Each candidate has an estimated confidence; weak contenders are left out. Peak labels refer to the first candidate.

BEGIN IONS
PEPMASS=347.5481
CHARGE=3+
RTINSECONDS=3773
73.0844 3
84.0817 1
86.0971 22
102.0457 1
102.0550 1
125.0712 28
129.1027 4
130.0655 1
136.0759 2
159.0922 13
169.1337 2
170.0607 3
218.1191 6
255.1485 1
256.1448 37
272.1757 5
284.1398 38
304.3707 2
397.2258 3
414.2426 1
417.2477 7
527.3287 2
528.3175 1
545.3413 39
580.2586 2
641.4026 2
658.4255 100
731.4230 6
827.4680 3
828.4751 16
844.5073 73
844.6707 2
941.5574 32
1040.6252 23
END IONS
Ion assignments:
84.0817 Imm-K-NH3
86.0971 Imm-L/I
102.0550 Imm-E
159.0922 Imm-W
169.1337 a2
256.1448 internal-PW-CO
284.1398 internal-PW
397.2258 internal-PWL
414.2426 y6-NH3^2+
417.2477 y3
527.3287 y4-H2O
528.3175 y4-NH3
545.3413 y4
641.4026 y5-NH3
658.4255 y5
844.5073 y6
941.5574 y7
1040.6252 precursor
Plausible peptides: {"VPWLKREL": "very strong, 99%"}
Intensity explained: 82% | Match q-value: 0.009 | From protein: E3 ubiquitin-protein ligase Topors (TOPORS, Q9NS56) | Species: Homo sapiens | Observed mass: 1039.622 Da | Stretches of unproven order: R6-L8

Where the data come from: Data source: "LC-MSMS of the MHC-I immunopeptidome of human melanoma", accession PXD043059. The origin of the sample is Homo sapiens. The sample: extract: MHC class I immunoprecipitated peptides. The samples were not digested with a protease. The data come from orbitrap.